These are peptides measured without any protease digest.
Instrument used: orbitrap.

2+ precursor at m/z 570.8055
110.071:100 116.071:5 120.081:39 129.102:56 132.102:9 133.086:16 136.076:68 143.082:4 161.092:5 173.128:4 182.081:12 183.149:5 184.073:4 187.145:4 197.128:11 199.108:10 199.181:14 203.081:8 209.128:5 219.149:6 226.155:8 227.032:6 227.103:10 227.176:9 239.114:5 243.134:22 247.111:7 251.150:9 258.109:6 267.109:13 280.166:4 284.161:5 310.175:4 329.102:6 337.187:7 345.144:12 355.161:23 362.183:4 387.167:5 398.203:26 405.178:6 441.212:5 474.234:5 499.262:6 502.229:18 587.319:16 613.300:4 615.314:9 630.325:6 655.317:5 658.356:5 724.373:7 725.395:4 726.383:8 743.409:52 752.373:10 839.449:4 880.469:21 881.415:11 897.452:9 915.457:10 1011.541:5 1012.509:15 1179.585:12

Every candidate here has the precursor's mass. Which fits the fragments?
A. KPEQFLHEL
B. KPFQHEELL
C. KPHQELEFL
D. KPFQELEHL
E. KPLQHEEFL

Answer: A
Matching b and y ions: 9 for A, 4 for B, 4 for C, 7 for D and 4 for E.

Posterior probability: 0.99
Identified fragments: {"Imm-H": 110.071, "Imm-F": 120.081, "y1": 132.102, "int(PE-CO)": 199.108, "b2-NH3": 209.128, "b2": 226.155, "int(PE)": 227.103, "int(HE-CO)": 239.114, "y2-H2O": 243.134, "int(LH)": 251.150, "int(EQ)": 258.109, "int(HE)": 267.109, "b3-H2O": 337.187, "int(PEQ)": 355.161, "int(EQF-H2O)": 387.167, "y3": 398.203, "int(EQF)": 405.178, "int(PEQF)": 502.229, "b5-NH3": 613.300, "int(PEQFL)": 615.314, "b5": 630.325, "y5": 658.356, "b6-H2O": 725.395, "b6-NH3": 726.383, "b6": 743.409, "int(PEQFLH)": 752.373, "b7": 880.469, "y7-H2O": 897.452, "y7": 915.457, "y8": 1012.509}